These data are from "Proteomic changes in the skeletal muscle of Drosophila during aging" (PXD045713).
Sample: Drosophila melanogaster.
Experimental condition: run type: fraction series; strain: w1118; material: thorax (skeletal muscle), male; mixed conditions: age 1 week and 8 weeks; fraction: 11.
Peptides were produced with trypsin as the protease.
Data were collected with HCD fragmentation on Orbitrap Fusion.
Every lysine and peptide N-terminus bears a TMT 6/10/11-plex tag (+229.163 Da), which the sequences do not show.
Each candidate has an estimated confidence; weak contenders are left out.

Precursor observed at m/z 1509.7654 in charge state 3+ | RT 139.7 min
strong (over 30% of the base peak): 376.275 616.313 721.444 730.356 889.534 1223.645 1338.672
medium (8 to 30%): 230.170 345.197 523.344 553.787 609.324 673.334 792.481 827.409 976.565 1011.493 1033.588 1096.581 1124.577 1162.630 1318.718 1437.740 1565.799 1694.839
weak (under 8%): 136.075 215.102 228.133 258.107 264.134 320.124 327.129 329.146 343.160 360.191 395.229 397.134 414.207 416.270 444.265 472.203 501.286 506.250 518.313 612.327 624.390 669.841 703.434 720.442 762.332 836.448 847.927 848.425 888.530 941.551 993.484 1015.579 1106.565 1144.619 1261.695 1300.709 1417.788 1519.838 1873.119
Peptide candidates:
  DVGDGGPPSIVDVQESYSVVEDSTAYLTVGVEGSPAPTFK, probability 0.99
Modified residues: only the fixed ones; Molecular formula: C195[13C]8H314N44[15N]2O70; Mass error: +2.4 ppm; Bonds covered: 26 of 39; Precursor neutral mass: 4526.274 Da; Residues the ladder does not order: P8-S9, S16-T28
Peaks accounted for:
ion	m/z
y(4)	721.444
y(6)	889.534
b(6)	730.356
b(4)	616.313
b(12)	1338.672
y(1)	376.275
b(11)	1223.645
y(8)	1033.588
y(11)	1318.718
b(10)	1124.577
b(9)	1011.493
y(2)	523.344
y(9)	1162.630
b(13)	1437.740
tag ion	230.170
b(7)	827.409
b(5)	673.334
a(10)	1096.581
b(1)	345.197
y(7)	976.565
b(15)	1694.839
internal PPSIVD	609.324
b(14)	1565.799
y(5)	792.481
b(9)-H2O	993.484
b(10)-H2O	1106.565
b(2)	444.265
y(9)-H2O	1144.619
internal DGGP	327.129
y(3)	624.390
b(3)	501.286
y(11)-H2O	1300.709
Imm-Y	136.075
y(10)	1261.695
internal DVQE	472.203
y(12)	1417.788
y(4)-H2O	703.434
internal DVQ	343.160
internal QE	258.107
y(8)-H2O	1015.579
internal VQ	228.133
internal PPSI	395.229
a(2)	416.270
internal VGDG	329.146
internal VD	215.102